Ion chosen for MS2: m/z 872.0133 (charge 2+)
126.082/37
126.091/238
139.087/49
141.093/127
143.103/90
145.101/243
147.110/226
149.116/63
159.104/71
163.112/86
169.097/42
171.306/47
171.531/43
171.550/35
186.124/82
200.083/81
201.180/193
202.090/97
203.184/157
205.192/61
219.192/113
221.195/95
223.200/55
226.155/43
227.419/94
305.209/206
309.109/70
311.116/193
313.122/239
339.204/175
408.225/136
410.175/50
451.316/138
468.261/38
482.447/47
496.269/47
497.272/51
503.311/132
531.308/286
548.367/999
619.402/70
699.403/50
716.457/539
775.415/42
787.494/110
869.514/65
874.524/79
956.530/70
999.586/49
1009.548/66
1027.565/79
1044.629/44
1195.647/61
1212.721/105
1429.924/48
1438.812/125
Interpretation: (ac)-PEPAK(itraq8)SAPAPK(itraq8)
Chance of being right: 99%
Not ruled out: nothing close
Formula: C65[13C]14H131N19[15N]2O22
Precursor mass error: -3.9 ppm
Intensity explained: 35%
Bonds covered: 6 of 10
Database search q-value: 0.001
Precursor neutral mass: 1742.012 Da
Ions assigned:
126.082/37 none
126.091/238 none
139.087/49 none
141.093/127 none
143.103/90 none
145.101/243 none
147.110/226 none
149.116/63 none
159.104/71 none
163.112/86 none
169.097/42 none
171.306/47 none
171.531/43 none
171.550/35 none
186.124/82 none
200.083/81 none
201.180/193 none
202.090/97 none
203.184/157 none
205.192/61 none
219.192/113 none
221.195/95 none
223.200/55 none
226.155/43 none
227.419/94 none
305.209/206 intact tag
309.109/70 none
311.116/193 none
313.122/239 none
339.204/175 none
408.225/136 none
410.175/50 none
451.316/138 y1
468.261/38 none
482.447/47 none
496.269/47 none
497.272/51 none
503.311/132 none
531.308/286 none
548.367/999 y2
619.402/70 y3
699.403/50 none
716.457/539 y4
775.415/42 none
787.494/110 y5
869.514/65 none
874.524/79 y6
956.530/70 b6
999.586/49 none
1009.548/66 b7-H2O
1027.565/79 b7
1044.629/44 none
1195.647/61 b9
1212.721/105 none
1429.924/48 none
1438.812/125 none

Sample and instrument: The material is from Capra hircus. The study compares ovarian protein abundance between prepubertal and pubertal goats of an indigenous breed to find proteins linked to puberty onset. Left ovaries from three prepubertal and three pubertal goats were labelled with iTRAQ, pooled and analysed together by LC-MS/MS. The sample: strain: Anhui white goat; material: ovary; itraq mix: prepubertal and pubertal ovaries. The proteins were cleaved with trypsin. For these measurements the instrument was Q Exactive HF.